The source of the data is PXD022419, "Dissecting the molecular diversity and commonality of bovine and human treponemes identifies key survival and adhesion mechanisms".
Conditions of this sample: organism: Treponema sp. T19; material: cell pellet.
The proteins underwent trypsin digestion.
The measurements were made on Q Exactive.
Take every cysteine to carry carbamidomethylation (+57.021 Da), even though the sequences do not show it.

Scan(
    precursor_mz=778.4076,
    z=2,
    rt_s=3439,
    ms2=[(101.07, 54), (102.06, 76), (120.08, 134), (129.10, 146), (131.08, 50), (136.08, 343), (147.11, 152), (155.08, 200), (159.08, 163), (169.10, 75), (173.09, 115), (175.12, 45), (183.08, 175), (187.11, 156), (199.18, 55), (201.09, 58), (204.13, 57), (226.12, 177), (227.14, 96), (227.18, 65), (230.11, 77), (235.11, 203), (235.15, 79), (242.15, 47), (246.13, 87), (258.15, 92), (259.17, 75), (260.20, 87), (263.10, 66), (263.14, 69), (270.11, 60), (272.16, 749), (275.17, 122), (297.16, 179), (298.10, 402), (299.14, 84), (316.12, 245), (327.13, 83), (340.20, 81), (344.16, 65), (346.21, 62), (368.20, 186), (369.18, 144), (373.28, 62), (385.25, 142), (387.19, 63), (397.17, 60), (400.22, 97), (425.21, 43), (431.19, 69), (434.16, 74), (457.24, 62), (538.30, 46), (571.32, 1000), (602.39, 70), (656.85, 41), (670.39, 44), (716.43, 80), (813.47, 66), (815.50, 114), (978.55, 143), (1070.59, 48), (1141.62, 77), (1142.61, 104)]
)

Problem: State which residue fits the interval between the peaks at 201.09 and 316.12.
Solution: With a residue mass of 115.03, aspartate (D) matches the gap of 115.03.

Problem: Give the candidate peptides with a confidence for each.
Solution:
* EADVYYVNTQLLK 99%

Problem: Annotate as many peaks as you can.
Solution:
* 101.07 = immonium Q
* 102.06 = a1
* 129.10 = y1-H2O
* 136.08 = immonium Y
* 147.11 = y1
* 173.09 = a2
* 183.08 = b2-H2O
* 201.09 = b2
* 260.20 = y2
* 298.10 = b3-H2O
* 316.12 = b3
* 344.16 = NTQ internal
* 373.28 = y3
* 397.17 = b4-H2O
* 457.24 = NTQL internal
* 571.32 = y9++
* 602.39 = y5
* 716.43 = y6
* 815.50 = y7
* 978.55 = y8
* 1141.62 = y9
Looks chimeric with: SALLVSGIAAVPGAAAGK (2+), giving b2 159.08, y2 204.13, b3 272.16, y3 275.17, y4 346.21, b4 385.25, y8 670.39